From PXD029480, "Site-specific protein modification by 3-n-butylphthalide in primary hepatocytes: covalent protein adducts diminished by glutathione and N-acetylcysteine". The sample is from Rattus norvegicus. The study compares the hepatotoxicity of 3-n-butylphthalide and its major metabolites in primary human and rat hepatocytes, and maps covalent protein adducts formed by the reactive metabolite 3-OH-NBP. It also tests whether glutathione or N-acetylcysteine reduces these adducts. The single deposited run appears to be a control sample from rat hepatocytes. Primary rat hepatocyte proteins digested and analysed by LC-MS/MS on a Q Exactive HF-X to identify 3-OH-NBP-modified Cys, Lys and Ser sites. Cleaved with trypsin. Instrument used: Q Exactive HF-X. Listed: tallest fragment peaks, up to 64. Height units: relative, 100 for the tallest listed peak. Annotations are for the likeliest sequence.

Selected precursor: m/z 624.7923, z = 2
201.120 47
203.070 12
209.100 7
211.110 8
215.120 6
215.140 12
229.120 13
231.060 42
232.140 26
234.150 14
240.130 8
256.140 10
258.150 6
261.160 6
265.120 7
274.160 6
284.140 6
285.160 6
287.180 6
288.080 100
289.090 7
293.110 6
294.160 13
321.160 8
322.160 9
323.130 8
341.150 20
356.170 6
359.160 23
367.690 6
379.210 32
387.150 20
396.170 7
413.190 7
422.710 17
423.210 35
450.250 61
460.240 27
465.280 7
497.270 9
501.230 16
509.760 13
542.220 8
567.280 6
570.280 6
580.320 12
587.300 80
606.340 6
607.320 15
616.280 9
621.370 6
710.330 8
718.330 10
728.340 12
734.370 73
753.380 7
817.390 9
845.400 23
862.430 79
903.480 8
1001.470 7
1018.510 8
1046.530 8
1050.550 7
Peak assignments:
| m/z | ion |
|---|---|
| 232.140 | y2 |
| 379.210 | y3 |
| 450.250 | y4 |
| 587.300 | y5 |
| 294.160 | y5^2+ |
| 734.370 | y6 |
| 367.690 | y6^2+ |
| 862.430 | y7 |
| 1018.510 | y9 |
| 509.760 | y9^2+ |
| 567.280 | y10^2+ |
| 231.060 | b2 |
| 288.080 | b3 |
| 387.150 | b4 |
| 570.280 | y5-NH3 |
| 845.400 | y7-NH3 |
| 423.210 | y7-NH3^2+ |
| 203.070 | a2 |
| 616.280 | p-NH3^2+ |
| 356.170 | FHA internal |
| 413.190 | QFH internal |
Leading candidate: DDGVQFHAFGR
Assignment confidence: 99%
Mods: none | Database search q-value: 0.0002 | Residues whose order the peaks leave open: G10-R11